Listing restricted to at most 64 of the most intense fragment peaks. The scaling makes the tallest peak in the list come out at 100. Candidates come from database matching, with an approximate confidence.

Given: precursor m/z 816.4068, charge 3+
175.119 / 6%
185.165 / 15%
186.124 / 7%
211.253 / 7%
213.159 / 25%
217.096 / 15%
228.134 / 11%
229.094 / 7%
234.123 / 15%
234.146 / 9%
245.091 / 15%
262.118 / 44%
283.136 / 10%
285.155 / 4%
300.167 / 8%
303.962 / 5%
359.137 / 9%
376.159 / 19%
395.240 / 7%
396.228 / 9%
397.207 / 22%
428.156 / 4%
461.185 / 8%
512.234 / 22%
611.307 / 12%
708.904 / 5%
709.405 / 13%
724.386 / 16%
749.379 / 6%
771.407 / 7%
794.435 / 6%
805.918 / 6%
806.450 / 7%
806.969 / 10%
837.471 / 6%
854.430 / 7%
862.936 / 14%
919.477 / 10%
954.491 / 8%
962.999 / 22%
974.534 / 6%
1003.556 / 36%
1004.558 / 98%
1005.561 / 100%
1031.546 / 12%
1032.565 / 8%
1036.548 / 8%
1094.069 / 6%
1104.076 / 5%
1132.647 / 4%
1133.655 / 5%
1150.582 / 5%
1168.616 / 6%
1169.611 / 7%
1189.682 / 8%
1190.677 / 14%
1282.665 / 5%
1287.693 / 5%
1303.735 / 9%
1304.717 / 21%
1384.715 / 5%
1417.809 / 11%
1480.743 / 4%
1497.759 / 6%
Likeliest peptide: FNNFSLNLNTNHGHILVDYSK
Confidence: almost certain, 99%
Theoretical neutral mass: 2446.2030 Da; Mass error: -1.8 ppm; Explained intensity: 38%; Backbone bonds with an ion: 18 of 20; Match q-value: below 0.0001; Measured neutral mass: 2446.199 Da; Order not shown by the fragments: N9-T10, S20-K21
What each peak is:
175.119 / 6% unassigned
185.165 / 15% unassigned
186.124 / 7% unassigned
211.253 / 7% unassigned
213.159 / 25% unassigned
217.096 / 15% unassigned
228.134 / 11% unassigned
229.094 / 7% unassigned
234.123 / 15% a2
234.146 / 9% y2
245.091 / 15% b2-NH3
262.118 / 44% b2
283.136 / 10% unassigned
285.155 / 4% unassigned
300.167 / 8% unassigned
303.962 / 5% unassigned
359.137 / 9% b3-NH3
376.159 / 19% b3
395.240 / 7% unassigned
396.228 / 9% unassigned
397.207 / 22% y3
428.156 / 4% unassigned
461.185 / 8% unassigned
512.234 / 22% y4
611.307 / 12% y5
708.904 / 5% unassigned
709.405 / 13% unassigned
724.386 / 16% y6
749.379 / 6% y13²⁺
771.407 / 7% unassigned
794.435 / 6% unassigned
805.918 / 6% y14²⁺
806.450 / 7% unassigned
806.969 / 10% unassigned
837.471 / 6% y7
854.430 / 7% y15-NH3²⁺
862.936 / 14% y15²⁺
919.477 / 10% y16²⁺
954.491 / 8% y17-NH3²⁺
962.999 / 22% y17²⁺
974.534 / 6% y8
1003.556 / 36% unassigned
1004.558 / 98% unassigned
1005.561 / 100% unassigned
1031.546 / 12% y9
1032.565 / 8% unassigned
1036.548 / 8% y18²⁺
1094.069 / 6% unassigned
1104.076 / 5% unassigned
1132.647 / 4% unassigned
1133.655 / 5% unassigned
1150.582 / 5% y20²⁺
1168.616 / 6% y10
1169.611 / 7% y10 13C
1189.682 / 8% unassigned
1190.677 / 14% unassigned
1282.665 / 5% y11
1287.693 / 5% unassigned
1303.735 / 9% unassigned
1304.717 / 21% unassigned
1384.715 / 5% unassigned
1417.809 / 11% unassigned
1480.743 / 4% y13-NH3
1497.759 / 6% y13

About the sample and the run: The specimen is from Mus musculus. The study examines brain proteome changes in a creatine transporter (Slc6a8) knockout mouse model of creatine transporter deficiency and the effect of intranasal dodecyl creatine ester treatment. Label-free proteomics was done on cortex, hippocampus, cerebellum, brain stem and muscle from wild-type, vehicle-treated knockout and treated knockout mice (8 per group). This run set holds vehicle-treated knockout and wild-type mice. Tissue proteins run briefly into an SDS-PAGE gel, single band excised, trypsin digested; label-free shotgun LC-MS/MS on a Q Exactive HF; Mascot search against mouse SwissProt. Protein digestion was performed with trypsin. Instrument: Q Exactive HF (fragmentation by HCD).